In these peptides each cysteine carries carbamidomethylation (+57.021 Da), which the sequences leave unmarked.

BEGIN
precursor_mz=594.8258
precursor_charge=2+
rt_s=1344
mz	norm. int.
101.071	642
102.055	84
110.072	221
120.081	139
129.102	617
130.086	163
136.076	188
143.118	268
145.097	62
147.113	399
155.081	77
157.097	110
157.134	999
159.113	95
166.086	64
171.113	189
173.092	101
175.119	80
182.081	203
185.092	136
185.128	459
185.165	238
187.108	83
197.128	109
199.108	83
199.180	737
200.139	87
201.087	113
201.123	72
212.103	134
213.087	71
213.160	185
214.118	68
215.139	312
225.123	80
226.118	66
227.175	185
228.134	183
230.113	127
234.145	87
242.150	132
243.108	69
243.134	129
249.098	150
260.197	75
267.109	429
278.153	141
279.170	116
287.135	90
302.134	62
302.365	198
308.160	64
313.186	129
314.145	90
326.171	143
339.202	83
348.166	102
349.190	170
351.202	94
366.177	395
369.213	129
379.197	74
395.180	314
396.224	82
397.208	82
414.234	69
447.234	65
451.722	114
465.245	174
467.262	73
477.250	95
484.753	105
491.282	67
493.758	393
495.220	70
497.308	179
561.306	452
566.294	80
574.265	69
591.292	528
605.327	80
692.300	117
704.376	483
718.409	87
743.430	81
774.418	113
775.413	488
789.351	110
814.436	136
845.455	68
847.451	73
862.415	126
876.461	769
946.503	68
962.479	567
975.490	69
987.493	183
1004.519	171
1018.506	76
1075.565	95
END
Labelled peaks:
y1 +K: 147.113
y2 +M: 278.153
y3 +A: 349.190
y4 +Q: 477.250
y5 +N: 591.292
y6 +I: 704.376
y7 +A: 775.413
y8 +T: 876.461
y9 +Q: 1004.519
b2 +AL: 185.128
b3 +Q: 313.186
b4 +T: 414.234
y1-H2O: 129.102
y1-NH3: 130.086
y5-NH3: 574.265
y9-NH3: 987.493
y9-H2O++: 493.758
b4-H2O: 396.224
b4-NH3: 397.208
b5-H2O: 467.262
a2: 157.134
int NQA: 314.145
immonium Q: 101.071
Candidate: ALQTAINQAMK
Certainty: very strong
Precursor error: +3.2 ppm; Matched intensity: 40%; Backbone bonds with an ion: 9 of 10; Protein: Ubiquinone biosynthesis accessory factor UbiJ (ubiJ, A0AAN5PFX0); Residues whose order the peaks leave open: A1-L2

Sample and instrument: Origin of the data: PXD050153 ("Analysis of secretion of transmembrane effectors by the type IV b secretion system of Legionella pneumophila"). The sample derives from Legionella pneumophila. Proteins were subjected to digestion with trypsin. Acquisition: HCD on Q Exactive.